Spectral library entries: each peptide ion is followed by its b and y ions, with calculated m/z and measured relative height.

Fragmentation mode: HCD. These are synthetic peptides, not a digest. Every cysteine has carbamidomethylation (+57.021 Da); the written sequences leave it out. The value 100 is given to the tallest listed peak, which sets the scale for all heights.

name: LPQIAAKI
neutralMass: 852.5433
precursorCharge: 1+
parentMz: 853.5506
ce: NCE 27
mz: [211.144, 260.197, 331.234, 339.203, 402.271, 452.287, 515.355, 523.324, 594.361, 643.414, 722.456, 740.466]
height: [5.1, 12.8, 7.6, 63.5, 18.7, 45.5, 17.3, 71.8, 100.0, 11.4, 79.1, 36.2]
ion: ["b2", "y2", "y3", "b3", "y4", "b4", "y5", "b5", "b6", "y6", "b7", "y7"]

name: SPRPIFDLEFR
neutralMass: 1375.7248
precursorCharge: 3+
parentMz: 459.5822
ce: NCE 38
mz: [171.100, 175.119, 219.627, 276.169, 282.661, 322.187, 341.193, 407.216, 438.246, 451.230, 551.330, 564.314, 596.827, 645.354, 679.341, 698.398, 813.425, 826.409, 926.509, 939.493, 1036.546]
height: [4.1, 38.8, 6.1, 1.1, 0.7, 100.0, 49.7, 0.8, 10.6, 57.5, 89.2, 58.4, 1.9, 2.7, 55.0, 7.5, 42.6, 10.5, 1.1, 0.9, 2.6]
ion: ["b3^2", "y1", "b4^2", "b5^2", "y4^2", "y2", "b3", "b7^2", "b4", "y3", "b5", "y4", "y9^2", "y10^2", "y5", "b6", "b7", "y6", "b8", "y7", "y8"]

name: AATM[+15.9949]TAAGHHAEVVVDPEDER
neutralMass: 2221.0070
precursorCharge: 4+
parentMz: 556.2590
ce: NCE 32
mz: [143.081, 175.119, 244.129, 304.162, 323.146, 380.659, 389.173, 391.165, 419.188, 483.217, 518.735, 548.231, 583.256, 611.290, 632.791, 634.286, 645.284, 682.325, 691.308, 731.859, 760.311, 789.372, 859.379, 1165.505]
height: [5.8, 8.8, 4.8, 42.2, 92.9, 13.5, 1.3, 2.0, 23.6, 2.4, 4.8, 29.6, 70.0, 8.6, 88.2, 3.5, 100.0, 32.2, 1.5, 3.5, 20.1, 10.5, 7.7, 1.7]
ion: ["b2", "y1", "b3", "y2", "y5^2", "y6^2", "b12^3", "b4", "y3", "b10^2", "b11^2", "y4", "b12^2", "y17^3", "b13^2", "b7", "y5", "b14^2", "b8", "b15^2", "y6", "b16^2", "y7", "b12"]

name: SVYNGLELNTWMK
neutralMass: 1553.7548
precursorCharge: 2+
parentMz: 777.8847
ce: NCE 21
mz: [147.113, 187.108, 278.153, 350.171, 464.233, 521.235, 565.280, 603.303, 634.320, 679.323, 684.834, 763.362, 792.407, 876.446, 921.450, 1034.534, 1091.537, 1091.555, 1205.598, 1277.616, 1368.662, 1408.657]
height: [11.6, 19.9, 8.3, 11.3, 9.5, 5.0, 11.0, 4.1, 7.0, 20.4, 100.0, 8.3, 26.5, 5.2, 53.2, 13.9, 48.7, 48.7, 33.3, 3.7, 21.0, 4.3]
ion: ["y1", "b2", "y2", "b3", "y3", "b5", "y4", "y10^2", "b6", "y5", "y11^2", "b7", "y6", "b8", "y7", "y8", "b10", "y9", "y10", "b11", "y11", "b12"]

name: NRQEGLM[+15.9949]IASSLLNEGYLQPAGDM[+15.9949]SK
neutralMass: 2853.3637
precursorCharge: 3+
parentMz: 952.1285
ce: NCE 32
mz: [147.113, 234.145, 271.151, 361.163, 381.180, 423.200, 479.742, 496.207, 515.261, 528.253, 553.229, 558.777, 585.274, 624.266, 658.835, 698.358, 715.377, 721.319, 772.398, 836.920, 845.393, 849.377, 865.431, 958.477, 962.461, 1029.515, 1116.547, 1125.525, 1182.546, 1203.579, 1311.589, 1316.663, 1425.631, 1429.747, 1538.716]
height: [5.0, 5.1, 2.7, 3.5, 6.9, 16.3, 13.8, 4.6, 18.6, 7.5, 14.0, 3.5, 4.3, 5.7, 5.1, 8.4, 3.5, 100.0, 3.4, 9.2, 21.3, 6.0, 5.8, 11.3, 13.6, 15.9, 6.8, 4.7, 14.6, 5.6, 6.0, 9.4, 4.5, 8.0, 3.3]
ion: ["y1", "y2", "b2", "y7^2", "y3", "b7^2", "b8^2", "y4", "b9^2", "b4", "y5", "b10^2", "b5", "y6", "b12^2", "b6", "b13^2", "y7", "b14^2", "b15^2", "b7", "y8", "b16^2", "b8", "y9", "b9", "b10", "y10", "y11", "b11", "y12", "b12", "y13", "b13", "y14"]

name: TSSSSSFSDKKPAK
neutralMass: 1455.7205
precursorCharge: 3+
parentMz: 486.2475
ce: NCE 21
mz: [189.087, 276.119, 547.796, 591.312, 634.828, 678.344]
height: [22.7, 2.4, 11.6, 12.9, 100.0, 22.8]
ion: ["b2", "b3", "y10^2", "y11^2", "y12^2", "y13^2"]

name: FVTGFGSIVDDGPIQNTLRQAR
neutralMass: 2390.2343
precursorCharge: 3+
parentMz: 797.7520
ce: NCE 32
mz: [175.119, 247.144, 348.192, 374.215, 405.213, 598.847, 627.357, 684.871, 742.384, 791.918, 848.460, 891.977, 920.487, 986.549, 994.021, 1022.532, 1073.056, 1073.550, 1122.590, 1253.707]
height: [7.3, 20.3, 4.2, 1.8, 3.2, 1.8, 100.0, 28.3, 15.6, 32.8, 11.6, 13.2, 48.0, 2.7, 14.9, 25.6, 44.6, 50.5, 3.6, 2.8]
ion: ["y1", "b2", "b3", "y3", "b4", "y10^2", "y11^2", "y12^2", "y13^2", "y14^2", "y15^2", "y16^2", "y17^2", "y8", "y18^2", "y19^2", "y20^2", "b20^2", "y21^2", "y11"]

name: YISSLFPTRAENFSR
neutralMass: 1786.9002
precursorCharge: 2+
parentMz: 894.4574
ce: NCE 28
mz: [175.119, 277.155, 451.219, 523.262, 539.275, 564.303, 612.810, 669.352, 690.351, 711.371, 712.868, 723.342, 756.384, 812.926, 879.443, 1065.573, 1077.544, 1224.612, 1265.652, 1379.695, 1526.764, 1613.796]
height: [79.4, 32.7, 18.6, 100.0, 35.9, 23.3, 24.5, 22.2, 12.5, 15.5, 17.0, 33.3, 24.4, 13.1, 75.2, 14.3, 12.0, 19.3, 93.7, 18.7, 11.5, 37.3]
ion: ["y1", "b2", "b4", "y4", "y9^2", "b5", "y10^2", "y11^2", "b12^2", "b6", "y12^2", "y6", "y13^2", "y14^2", "y7", "b9", "y9", "y10", "b11", "b12", "b13", "b14"]

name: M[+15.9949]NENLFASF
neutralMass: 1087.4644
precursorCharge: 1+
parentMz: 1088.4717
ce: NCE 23
mz: [253.118, 262.086, 324.155, 391.128, 471.224, 505.171, 584.308, 618.255, 698.351, 765.324, 827.393, 836.361, 923.393, 941.436]
height: [0.7, 5.5, 0.7, 7.3, 5.5, 21.0, 2.4, 100.0, 8.9, 65.4, 4.4, 72.2, 39.1, 1.6]
ion: ["y2", "b2", "y3", "b3", "y4", "b4", "y5", "b5", "y6", "b6", "y7", "b7", "b8", "y8"]

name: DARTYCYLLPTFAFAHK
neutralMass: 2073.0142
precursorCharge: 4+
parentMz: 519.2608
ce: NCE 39
mz: [147.113, 187.071, 284.172, 287.161, 304.145, 306.833, 343.172, 355.209, 360.695, 384.161, 411.219, 444.220, 459.745, 465.692, 502.277, 516.287, 573.314, 607.283, 720.383, 767.314, 821.430, 918.483, 930.377, 1031.567, 1043.462, 1156.546]
height: [43.8, 6.9, 56.7, 4.0, 2.5, 4.2, 21.7, 28.9, 3.0, 12.7, 4.5, 34.0, 100.0, 6.5, 33.5, 16.1, 48.4, 78.7, 65.7, 64.0, 53.4, 72.1, 44.8, 8.7, 23.5, 6.4]
ion: ["y1", "b2", "y2", "y5^2", "b5^2", "y8^3", "b3", "y3", "y6^2", "b6^2", "y7^2", "b4", "y8^2", "b7^2", "y4", "y9^2", "y5", "b5", "y6", "b6", "y7", "y8", "b7", "y9", "b8", "b9"]

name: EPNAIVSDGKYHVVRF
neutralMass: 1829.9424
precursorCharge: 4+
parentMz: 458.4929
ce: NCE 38
mz: [166.086, 227.103, 260.666, 274.154, 322.187, 329.195, 335.859, 341.146, 374.201, 403.212, 410.727, 412.183, 421.256, 474.774, 503.285, 520.324, 525.267, 560.799, 604.315, 653.849, 657.383, 710.391, 820.446, 948.541, 1005.563, 1120.590, 1207.622]
height: [17.8, 1.9, 1.1, 1.4, 25.7, 25.3, 7.2, 4.6, 1.9, 5.5, 20.5, 18.4, 50.6, 12.4, 64.5, 70.5, 7.2, 27.9, 88.2, 33.0, 100.0, 1.4, 82.3, 3.5, 11.9, 4.7, 6.6]
ion: ["y1", "b2", "y4^2", "y6^3", "y2", "y5^2", "y8^3", "b3", "y9^3", "y10^3", "y6^2", "b4", "y3", "y7^2", "y8^2", "y4", "b5", "y9^2", "y10^2", "y11^2", "y5", "y12^2", "y6", "y7", "y8", "y9", "y10"]

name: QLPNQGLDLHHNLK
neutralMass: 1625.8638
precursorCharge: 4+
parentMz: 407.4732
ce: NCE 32
mz: [147.113, 242.150, 260.197, 324.682, 339.203, 374.240, 381.224, 438.738, 453.246, 511.299, 523.791, 648.358, 761.442, 876.469]
height: [100.0, 15.4, 16.0, 46.6, 47.1, 24.3, 39.6, 57.2, 11.1, 55.6, 15.7, 31.0, 8.8, 10.6]
ion: ["y1", "b2", "y2", "y5^2", "b3", "y3", "y6^2", "y7^2", "b4", "y4", "y9^2", "y5", "y6", "y7"]